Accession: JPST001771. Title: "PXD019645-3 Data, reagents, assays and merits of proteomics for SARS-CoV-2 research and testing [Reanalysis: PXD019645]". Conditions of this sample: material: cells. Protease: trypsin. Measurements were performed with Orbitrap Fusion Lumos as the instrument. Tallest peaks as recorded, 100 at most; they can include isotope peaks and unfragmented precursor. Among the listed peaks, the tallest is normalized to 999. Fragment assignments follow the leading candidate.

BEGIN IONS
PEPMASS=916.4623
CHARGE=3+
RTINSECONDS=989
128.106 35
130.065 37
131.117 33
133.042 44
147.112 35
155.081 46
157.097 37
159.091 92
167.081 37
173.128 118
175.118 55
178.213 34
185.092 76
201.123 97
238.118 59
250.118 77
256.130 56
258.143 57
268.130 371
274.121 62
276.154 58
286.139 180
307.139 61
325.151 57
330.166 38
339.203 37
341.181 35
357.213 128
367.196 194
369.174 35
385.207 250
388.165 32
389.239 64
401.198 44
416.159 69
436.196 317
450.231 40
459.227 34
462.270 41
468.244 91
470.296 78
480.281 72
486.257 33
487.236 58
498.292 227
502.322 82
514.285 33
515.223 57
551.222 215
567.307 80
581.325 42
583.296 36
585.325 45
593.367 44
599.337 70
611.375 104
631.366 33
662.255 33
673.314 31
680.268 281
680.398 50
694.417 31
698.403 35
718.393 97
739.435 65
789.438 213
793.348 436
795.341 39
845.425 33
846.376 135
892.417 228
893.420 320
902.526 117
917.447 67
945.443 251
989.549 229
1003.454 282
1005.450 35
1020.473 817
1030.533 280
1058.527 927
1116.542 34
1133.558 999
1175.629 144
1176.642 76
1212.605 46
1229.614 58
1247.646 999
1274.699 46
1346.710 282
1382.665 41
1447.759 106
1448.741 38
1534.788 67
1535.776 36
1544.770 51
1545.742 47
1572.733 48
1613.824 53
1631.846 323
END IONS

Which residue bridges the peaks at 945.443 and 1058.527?
They sit 113.084 apart, and that matches leucine or isoleucine (L/I) (residue mass 113.084).

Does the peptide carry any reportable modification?
The answer is yes: carbamidomethylation on C2 and carbamidomethylation on C13.

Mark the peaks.
y1 +K (147.112); y2 +E (276.154); y3 +I (389.239); y4 +L (502.322); y5 +E (631.366); y6 +S (718.393); y7 +A (789.438); y8 +I (902.526); y9 +S (989.549); y10 +W (1175.629); y11 +V (1274.699); y15++ (845.425); b2 +LC(+57.02) (274.121); b7 (846.376); b8 +V (945.443); b9 +L (1058.527); b11 +PG (1212.605); b14 +TC(+57.02)V (1572.733); y2-H2O (258.143); a8 (917.447); a9 (1030.533); int(PGT-H2O) (238.118); int(PGT) (256.130); int(SEL) (330.166); int(PGTC(+57.02)) (416.159); immonium C(cam) (133.042); immonium W (159.091); y10 isotope (1176.642)

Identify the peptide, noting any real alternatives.
#1 LC(+57.02)VSDRDVLPGTC(+57.02)VWSIASELIEK | 0.99

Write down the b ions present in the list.
b2, b7, b8, b9, b11 and b14.

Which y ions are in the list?
y1, y2, y3, y4, y5, y6, y7, y8, y9, y10, y11 and y15.

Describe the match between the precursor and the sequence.
The computed m/z is 916.4629; the error is therefore -0.7 ppm.